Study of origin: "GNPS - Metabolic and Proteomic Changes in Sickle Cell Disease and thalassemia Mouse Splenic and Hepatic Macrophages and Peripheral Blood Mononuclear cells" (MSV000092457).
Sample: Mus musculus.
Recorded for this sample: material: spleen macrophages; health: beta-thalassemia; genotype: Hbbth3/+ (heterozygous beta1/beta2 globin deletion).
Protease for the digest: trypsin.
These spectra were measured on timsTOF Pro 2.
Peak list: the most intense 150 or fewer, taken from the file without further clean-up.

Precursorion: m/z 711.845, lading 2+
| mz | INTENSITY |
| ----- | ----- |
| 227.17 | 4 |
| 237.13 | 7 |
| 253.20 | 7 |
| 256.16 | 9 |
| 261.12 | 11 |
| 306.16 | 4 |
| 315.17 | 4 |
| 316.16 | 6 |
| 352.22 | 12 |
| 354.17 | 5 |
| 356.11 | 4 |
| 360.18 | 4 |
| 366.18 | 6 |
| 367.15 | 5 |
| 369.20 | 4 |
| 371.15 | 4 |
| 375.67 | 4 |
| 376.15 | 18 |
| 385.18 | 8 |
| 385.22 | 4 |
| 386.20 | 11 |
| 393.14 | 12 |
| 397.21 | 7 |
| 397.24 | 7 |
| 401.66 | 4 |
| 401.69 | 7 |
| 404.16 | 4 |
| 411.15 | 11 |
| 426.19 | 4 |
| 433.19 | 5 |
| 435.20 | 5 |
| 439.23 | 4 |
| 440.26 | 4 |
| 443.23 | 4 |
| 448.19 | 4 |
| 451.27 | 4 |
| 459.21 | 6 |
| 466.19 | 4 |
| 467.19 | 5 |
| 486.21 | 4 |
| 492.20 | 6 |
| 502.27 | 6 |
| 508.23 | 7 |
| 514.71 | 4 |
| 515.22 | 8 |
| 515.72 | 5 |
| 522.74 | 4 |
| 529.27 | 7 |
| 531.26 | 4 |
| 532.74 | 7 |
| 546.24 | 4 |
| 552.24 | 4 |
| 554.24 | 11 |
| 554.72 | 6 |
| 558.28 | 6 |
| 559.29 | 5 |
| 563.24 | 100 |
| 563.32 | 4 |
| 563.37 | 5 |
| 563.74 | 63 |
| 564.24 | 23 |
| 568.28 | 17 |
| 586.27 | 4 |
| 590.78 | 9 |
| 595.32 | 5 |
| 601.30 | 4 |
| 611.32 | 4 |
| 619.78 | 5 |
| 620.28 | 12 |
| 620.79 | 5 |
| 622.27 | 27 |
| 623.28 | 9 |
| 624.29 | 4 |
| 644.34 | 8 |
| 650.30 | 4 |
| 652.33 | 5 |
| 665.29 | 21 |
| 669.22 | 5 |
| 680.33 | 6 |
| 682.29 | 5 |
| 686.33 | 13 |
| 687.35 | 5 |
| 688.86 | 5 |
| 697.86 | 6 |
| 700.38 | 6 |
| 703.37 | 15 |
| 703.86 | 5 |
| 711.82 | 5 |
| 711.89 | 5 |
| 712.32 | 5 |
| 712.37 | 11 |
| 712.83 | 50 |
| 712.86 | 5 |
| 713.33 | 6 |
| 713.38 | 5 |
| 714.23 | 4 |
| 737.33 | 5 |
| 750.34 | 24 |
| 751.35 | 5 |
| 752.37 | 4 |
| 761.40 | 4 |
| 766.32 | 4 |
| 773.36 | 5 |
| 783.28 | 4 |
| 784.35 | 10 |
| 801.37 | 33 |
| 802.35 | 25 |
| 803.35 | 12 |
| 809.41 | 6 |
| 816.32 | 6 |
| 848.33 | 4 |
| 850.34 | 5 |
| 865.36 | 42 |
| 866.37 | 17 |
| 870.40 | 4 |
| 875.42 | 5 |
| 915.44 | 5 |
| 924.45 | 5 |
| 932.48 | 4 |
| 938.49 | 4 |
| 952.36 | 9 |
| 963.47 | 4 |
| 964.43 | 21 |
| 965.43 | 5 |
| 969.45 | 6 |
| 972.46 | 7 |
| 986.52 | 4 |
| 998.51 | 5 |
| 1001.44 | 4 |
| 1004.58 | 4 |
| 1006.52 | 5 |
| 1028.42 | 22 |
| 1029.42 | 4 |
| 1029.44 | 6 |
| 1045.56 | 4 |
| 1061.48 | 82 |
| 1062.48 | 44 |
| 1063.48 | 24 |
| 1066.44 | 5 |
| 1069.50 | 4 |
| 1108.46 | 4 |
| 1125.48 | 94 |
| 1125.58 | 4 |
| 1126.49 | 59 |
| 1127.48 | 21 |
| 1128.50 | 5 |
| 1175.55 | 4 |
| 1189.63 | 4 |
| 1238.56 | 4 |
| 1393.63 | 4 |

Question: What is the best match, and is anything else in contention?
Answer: ALLPYDQYM[+15.9949]HR (prob. 95%)

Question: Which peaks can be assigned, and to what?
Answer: {"563.24": "y8^2", "1125.48": "y8", "1061.48": "y8-CH4SO", "563.74": "y8^2 M+1", "1126.49": "y8 M+1", "1062.48": "y8-CH4SO M+1", "865.36": "y6", "622.27": "y4", "750.34": "y5", "564.24": "y8^2 M+2", "1028.42": "y7", "1127.48": "y8 M+2", "964.43": "y7-CH4SO", "376.15": "int. PYD", "686.33": "y5-CH4SO", "554.24": "y8-H2O^2", "623.28": "y4 M+1", "459.21": "y3", "554.72": "y8-NH3^2", "558.28": "y4-CH4SO", "619.78": "y9^2", "367.15": "y5-NH3^2", "965.43": "y7-CH4SO M+1", "433.19": "y6^2", "514.71": "y7^2", "1108.46": "y8-NH3", "1238.56": "y9", "848.33": "y6-NH3", "375.67": "y5^2"}

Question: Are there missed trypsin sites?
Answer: It has none.

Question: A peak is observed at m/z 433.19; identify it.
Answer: m/z 433.19 = y6^2; the last 6 residues (DQYMHR), charge 2+.